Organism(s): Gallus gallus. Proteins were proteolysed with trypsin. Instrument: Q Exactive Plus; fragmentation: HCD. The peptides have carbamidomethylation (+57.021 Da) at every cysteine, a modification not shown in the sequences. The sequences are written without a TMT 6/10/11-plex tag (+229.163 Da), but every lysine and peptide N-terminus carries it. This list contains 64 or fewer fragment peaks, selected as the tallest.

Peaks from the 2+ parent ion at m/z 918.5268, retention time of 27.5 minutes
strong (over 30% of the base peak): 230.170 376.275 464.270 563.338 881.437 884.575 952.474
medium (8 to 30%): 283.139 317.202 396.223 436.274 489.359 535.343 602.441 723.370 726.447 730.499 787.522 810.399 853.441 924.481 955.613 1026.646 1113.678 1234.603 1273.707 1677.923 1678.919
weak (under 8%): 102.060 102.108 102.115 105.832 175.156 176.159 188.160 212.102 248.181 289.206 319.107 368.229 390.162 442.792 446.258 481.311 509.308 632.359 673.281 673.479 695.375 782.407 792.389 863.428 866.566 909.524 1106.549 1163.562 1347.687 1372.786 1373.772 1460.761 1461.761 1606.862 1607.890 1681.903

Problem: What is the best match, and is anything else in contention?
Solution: SFVCSAAPGGALLK (99%)

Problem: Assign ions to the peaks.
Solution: int. PGG = 212.102 | cleaved tag = 230.170 | int. APGG = 283.139 | a1 = 289.206 | b1 = 317.202 | int. CSA = 319.107 | y1 = 376.275 | int. PGGAL = 396.223 | a2 = 436.274 | y7 2+ = 442.792 | b2-H2O = 446.258 | b2 = 464.270 | y2 = 489.359 | int. PGGALL = 509.308 | a3 = 535.343 | b3 = 563.338 | y3 = 602.441 | y4 = 673.479 | a4 = 695.375 | b4 = 723.370 | y5 = 730.499 | a5 = 782.407 | y6 = 787.522 | b5-H2O = 792.389 | b5 = 810.399 | a6 = 853.441 | b6-H2O = 863.428 | b6 = 881.437 | y7 = 884.575 | parent-H2O 2+ = 909.524 | a7 = 924.481 | b7 = 952.474 | y8 = 955.613 | y9 = 1026.646 | b9 = 1106.549 | y10 = 1113.678 | b10 = 1163.562 | b11 = 1234.603 | y11 = 1273.707 | b12 = 1347.687 | y12 = 1372.786 | b13 = 1460.761 | b13 isotope = 1461.761

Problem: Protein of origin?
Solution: Ig-like domain-containing protein (A0A8V0XLK0), residues 213 to 226 (not unique: other genes encoding it, 1).

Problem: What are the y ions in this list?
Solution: y1, y2, y3, y4, y5, y6, y7, y8, y9, y10, y11 and y12.